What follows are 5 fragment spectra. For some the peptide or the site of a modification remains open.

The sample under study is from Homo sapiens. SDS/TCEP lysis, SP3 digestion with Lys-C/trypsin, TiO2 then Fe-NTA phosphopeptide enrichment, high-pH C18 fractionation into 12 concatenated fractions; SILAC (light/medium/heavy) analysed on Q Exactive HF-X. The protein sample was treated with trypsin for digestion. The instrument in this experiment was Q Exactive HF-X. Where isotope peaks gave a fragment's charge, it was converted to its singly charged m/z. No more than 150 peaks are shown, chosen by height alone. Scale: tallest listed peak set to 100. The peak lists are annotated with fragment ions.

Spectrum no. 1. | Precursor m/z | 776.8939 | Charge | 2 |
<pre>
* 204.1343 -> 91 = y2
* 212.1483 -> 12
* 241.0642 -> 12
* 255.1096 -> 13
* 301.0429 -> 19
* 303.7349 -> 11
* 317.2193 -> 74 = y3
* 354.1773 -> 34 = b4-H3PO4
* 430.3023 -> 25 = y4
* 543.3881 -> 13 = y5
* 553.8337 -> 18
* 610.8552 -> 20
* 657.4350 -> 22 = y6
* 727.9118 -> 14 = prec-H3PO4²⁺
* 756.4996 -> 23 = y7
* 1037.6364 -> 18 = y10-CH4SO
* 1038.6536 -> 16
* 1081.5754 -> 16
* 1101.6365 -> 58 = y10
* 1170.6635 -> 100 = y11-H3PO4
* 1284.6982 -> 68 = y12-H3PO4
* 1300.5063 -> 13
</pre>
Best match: VANS[Phospho]PTM[Oxidation]VNLLLGK
Confidence: 0.99
Theoretical neutral mass: 1551.7732 Da
Precursor mass error: +0.0 ppm
Intensity explained: 78%
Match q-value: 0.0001

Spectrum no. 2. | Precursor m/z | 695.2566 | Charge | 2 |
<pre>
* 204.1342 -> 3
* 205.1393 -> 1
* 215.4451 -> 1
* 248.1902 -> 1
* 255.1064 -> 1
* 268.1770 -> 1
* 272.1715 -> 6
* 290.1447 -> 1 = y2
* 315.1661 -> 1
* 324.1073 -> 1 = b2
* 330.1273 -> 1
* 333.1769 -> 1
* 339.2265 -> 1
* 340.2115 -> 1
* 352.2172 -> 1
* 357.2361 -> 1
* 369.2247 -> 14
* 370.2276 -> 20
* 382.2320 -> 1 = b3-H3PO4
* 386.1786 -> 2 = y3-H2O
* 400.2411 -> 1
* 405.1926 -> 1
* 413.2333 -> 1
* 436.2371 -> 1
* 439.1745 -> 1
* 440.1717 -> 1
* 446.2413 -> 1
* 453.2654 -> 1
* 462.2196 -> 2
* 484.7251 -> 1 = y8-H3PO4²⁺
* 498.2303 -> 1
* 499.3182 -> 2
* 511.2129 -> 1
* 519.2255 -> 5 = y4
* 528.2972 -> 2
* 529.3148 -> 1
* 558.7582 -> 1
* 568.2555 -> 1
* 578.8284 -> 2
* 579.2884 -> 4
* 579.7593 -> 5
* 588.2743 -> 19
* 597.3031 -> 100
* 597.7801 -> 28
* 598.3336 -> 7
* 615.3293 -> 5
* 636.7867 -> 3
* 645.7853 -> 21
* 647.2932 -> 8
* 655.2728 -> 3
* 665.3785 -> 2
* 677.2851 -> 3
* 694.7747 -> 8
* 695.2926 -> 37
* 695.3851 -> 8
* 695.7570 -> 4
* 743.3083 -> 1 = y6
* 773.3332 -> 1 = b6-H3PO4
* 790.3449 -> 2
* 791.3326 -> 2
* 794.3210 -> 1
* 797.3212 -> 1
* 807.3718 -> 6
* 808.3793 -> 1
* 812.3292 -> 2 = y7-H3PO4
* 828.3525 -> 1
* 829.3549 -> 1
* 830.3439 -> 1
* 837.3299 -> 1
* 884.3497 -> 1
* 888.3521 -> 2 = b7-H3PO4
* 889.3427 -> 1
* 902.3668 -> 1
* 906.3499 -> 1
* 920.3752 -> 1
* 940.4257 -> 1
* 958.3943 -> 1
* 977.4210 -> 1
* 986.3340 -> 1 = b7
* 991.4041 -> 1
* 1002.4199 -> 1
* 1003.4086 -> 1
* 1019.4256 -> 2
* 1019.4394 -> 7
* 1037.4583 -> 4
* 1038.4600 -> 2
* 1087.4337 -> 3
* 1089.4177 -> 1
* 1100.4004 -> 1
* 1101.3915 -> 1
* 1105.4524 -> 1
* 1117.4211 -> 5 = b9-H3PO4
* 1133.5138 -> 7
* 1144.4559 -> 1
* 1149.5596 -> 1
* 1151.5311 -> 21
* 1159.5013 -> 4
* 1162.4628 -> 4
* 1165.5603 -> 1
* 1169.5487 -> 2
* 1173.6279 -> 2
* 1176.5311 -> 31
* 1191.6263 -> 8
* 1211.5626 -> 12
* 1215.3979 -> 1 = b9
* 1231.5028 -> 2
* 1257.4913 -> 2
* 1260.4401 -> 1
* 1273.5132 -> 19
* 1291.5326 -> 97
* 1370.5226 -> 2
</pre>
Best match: RS[Phospho]RS[Phospho]HSDNDR
Confidence: 0.80
Other contenders: RS[Phospho]RSHS[Phospho]DNDR (0.10)

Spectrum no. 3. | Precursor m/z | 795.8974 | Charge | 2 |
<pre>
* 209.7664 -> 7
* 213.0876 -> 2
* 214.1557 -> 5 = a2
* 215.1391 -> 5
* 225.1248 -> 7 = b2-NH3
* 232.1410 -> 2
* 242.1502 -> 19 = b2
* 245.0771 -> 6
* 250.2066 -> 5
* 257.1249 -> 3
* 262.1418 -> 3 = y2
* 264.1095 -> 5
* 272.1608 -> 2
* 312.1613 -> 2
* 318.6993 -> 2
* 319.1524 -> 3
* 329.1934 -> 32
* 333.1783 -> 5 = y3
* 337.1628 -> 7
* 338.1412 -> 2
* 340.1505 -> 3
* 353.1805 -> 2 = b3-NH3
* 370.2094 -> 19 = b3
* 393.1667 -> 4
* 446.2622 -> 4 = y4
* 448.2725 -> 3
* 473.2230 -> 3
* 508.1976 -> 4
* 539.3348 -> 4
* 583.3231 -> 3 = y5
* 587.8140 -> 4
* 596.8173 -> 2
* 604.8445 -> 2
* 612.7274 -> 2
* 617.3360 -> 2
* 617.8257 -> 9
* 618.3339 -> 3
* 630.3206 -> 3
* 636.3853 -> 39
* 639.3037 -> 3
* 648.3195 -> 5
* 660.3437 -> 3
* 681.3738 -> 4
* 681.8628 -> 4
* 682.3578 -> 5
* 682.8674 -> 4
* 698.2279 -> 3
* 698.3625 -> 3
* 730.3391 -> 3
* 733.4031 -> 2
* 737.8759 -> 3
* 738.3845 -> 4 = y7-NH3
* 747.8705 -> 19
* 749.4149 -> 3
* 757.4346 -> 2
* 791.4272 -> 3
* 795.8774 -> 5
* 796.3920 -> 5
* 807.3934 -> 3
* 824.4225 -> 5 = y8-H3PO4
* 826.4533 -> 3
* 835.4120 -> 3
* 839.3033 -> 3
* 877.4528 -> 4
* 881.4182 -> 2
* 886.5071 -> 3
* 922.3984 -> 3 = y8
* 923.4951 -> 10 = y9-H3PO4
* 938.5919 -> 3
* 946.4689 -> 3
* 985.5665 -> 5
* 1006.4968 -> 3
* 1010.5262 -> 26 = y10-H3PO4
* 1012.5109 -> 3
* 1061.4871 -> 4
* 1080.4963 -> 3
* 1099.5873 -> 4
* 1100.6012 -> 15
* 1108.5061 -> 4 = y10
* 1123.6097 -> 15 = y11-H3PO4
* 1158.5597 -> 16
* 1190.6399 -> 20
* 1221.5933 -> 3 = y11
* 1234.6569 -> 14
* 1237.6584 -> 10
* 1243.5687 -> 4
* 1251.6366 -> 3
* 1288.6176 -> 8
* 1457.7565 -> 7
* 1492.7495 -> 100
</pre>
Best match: LQQLSVS[Phospho]ATHLADK
Confidence: 0.75
Other contenders: LQQLSVSAT[Phospho]HLADK (0.25)

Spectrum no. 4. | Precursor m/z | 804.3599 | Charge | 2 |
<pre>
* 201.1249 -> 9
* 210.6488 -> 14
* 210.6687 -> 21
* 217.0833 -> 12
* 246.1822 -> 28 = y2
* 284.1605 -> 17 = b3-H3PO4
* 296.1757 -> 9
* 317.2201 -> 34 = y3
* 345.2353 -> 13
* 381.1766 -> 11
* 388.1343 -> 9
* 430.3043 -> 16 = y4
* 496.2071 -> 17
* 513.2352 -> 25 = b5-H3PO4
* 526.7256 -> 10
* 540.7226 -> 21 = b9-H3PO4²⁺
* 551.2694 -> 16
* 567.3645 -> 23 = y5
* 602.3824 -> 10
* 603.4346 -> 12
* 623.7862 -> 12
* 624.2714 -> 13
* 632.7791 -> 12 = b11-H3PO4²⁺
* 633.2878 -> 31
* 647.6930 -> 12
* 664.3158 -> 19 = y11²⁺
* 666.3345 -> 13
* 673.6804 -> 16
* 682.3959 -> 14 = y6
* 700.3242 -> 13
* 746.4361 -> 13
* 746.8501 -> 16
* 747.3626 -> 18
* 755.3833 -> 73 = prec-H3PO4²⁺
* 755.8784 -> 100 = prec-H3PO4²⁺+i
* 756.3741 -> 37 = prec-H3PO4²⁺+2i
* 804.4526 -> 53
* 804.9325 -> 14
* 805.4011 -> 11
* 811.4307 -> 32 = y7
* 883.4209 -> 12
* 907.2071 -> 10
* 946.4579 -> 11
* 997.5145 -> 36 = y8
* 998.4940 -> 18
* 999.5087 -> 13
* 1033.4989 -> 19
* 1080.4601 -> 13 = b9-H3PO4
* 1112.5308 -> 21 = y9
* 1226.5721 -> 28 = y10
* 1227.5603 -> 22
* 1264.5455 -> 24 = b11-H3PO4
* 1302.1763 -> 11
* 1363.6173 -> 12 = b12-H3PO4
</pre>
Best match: S[Phospho]LTNDWEDHLAVK
Confidence: 0.70
Other contenders: SLT[Phospho]NDWEDHLAVK (0.30)

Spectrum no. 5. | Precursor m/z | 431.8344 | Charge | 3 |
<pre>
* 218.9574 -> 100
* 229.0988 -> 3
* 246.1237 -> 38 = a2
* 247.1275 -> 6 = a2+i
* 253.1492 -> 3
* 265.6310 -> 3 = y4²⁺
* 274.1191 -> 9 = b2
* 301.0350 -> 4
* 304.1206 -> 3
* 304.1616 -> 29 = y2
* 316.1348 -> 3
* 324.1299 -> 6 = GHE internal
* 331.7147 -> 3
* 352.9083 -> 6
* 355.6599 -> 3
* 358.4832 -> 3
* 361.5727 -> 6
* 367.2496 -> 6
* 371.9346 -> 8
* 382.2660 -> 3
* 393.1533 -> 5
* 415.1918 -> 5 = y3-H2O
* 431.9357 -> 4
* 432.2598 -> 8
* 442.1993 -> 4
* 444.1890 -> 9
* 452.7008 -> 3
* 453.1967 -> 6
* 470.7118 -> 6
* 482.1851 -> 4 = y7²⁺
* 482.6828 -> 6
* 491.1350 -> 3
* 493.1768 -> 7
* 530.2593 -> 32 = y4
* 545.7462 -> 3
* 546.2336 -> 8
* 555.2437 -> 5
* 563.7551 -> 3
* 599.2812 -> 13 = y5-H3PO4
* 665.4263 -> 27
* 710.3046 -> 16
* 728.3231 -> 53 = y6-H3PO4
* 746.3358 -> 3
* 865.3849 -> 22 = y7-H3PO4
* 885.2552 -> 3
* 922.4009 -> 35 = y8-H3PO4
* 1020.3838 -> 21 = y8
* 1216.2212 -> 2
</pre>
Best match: SWGHES[Phospho]PEER
Confidence: 0.98
Theoretical neutral mass: 1292.4823 Da
Precursor mass error: -0.7 ppm
Intensity explained: 49%